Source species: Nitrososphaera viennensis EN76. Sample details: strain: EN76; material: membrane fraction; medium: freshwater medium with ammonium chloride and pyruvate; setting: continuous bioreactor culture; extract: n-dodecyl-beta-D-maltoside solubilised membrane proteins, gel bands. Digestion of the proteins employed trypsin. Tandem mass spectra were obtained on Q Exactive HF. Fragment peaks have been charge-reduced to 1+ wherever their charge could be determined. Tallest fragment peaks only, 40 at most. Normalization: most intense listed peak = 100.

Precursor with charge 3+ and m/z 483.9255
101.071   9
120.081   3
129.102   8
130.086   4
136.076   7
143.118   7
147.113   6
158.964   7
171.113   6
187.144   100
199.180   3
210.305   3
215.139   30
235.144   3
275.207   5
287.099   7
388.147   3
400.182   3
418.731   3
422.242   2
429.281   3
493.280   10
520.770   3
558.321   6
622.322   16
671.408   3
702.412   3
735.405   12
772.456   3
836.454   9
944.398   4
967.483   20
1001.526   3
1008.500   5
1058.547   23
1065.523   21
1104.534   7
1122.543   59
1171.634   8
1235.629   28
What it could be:
  TLIGGGDTLEAM[+15.9949]KK: 99%
Mass error: +0.1 ppm
Matched intensity: 85%
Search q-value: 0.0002
Organism: Nitrososphaera viennensis
Order taken from the database: T1-L2, G6-D7
Ion assignments: y1 at 147.113 | y2 at 275.207 | y3 at 422.242 | y4 at 493.280 | y5 at 622.322 | y6 at 735.405 | y7 at 836.454 | y7 2+ at 418.731 | y9 at 1008.500 | y10 at 1065.523 | y11 at 1122.543 | y12 at 1235.629 | b2 at 215.139 | y1-H2O at 129.102 | y1-NH3 at 130.086 | y4-CH4SO at 429.281 | y5-CH4SO at 558.321 | y6-CH4SO at 671.408 | y7-CH4SO at 772.456 | y10-CH4SO at 1001.526 | y11-CH4SO at 1058.547 | y11-H2O at 1104.534 | y12-CH4SO at 1171.634 | a2 at 187.144 | int IG-CO at 143.118 | int IG at 171.113 | int GGGD at 287.099